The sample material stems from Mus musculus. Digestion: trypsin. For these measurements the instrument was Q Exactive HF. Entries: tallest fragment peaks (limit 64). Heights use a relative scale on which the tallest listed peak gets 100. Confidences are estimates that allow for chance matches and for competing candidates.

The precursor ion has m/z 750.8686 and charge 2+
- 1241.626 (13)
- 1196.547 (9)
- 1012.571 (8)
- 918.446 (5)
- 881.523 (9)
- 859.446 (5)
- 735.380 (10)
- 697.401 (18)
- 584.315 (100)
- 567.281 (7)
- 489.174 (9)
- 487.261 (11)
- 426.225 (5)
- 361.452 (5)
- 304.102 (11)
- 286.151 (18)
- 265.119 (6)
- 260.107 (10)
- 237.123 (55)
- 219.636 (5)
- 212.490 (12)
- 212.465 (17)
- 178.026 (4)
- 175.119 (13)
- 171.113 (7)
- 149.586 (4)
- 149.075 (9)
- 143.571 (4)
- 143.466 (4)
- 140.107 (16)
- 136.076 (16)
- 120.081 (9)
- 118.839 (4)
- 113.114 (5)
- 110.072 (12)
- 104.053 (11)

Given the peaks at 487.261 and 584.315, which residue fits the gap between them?
The residue matching the gap of 97.054 is proline (P), residue mass 97.053.

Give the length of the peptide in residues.
Peptide length = 12 residues.

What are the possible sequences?
MQNDMK(prop)LPPSQR, 90%

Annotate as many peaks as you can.
immonium M (104.053), y1 (175.119), b2 (260.107), y2-17 (286.151), y4 (487.261), b4 (489.174), y5-17 (567.281), y5 (584.315), y6 (697.401), y7 (881.523), y8 (1012.571), y10 (1241.626)